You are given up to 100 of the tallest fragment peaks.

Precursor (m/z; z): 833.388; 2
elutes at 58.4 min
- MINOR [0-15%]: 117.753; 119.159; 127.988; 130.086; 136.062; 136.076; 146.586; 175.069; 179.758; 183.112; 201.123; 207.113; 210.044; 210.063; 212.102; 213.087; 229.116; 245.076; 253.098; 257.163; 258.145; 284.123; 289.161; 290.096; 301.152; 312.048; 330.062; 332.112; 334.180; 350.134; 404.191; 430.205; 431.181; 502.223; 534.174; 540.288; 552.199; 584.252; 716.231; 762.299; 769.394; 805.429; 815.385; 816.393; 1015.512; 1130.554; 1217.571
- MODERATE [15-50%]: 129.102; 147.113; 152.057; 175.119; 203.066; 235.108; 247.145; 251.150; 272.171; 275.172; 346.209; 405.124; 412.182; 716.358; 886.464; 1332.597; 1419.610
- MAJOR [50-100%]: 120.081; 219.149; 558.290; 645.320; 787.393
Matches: {"VFSDSDEVAASPDAQK": "near certain, 99%"}
Modifications: none | Chemical formula: C70H108N18O29 | Matched intensity: 72% | Bond coverage: 12 of 15 | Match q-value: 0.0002 | Species: Caenorhabditis elegans
Labelled peaks:
ion	m/z
imm. F	120.08
y1-H2O+	129.10
y1-NH3+	130.09
y1+	147.11
int. SD	203.07
int. FS-CO	207.11
int. PD	213.09
a2+	219.15
int. FS	235.11
int. DE	245.08
b2+	247.15
y2-H2O+	257.16
y2-NH3+	258.15
y2+	275.17
int. PDA	284.12
int. SDS	290.10
int. SDE	332.11
b3+	334.18
y3+	346.21
int. FSD	350.13
int. SDSD	405.12
int. PDAQ	412.18
int. SDEV	431.18
y5+	558.29
y6+	645.32
y7+	716.36
b7-H2O+	762.30
y8-H2O+	769.39
y8+	787.39
y9+	886.46
y10+	1015.51
y12+	1217.57
y13+	1332.60
y14+	1419.61

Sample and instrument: The study covers Caenorhabditis elegans and Homo sapiens. Enzyme: trypsin. The measurements used Q Exactive HF as the mass spectrometer and HCD for fragmentation.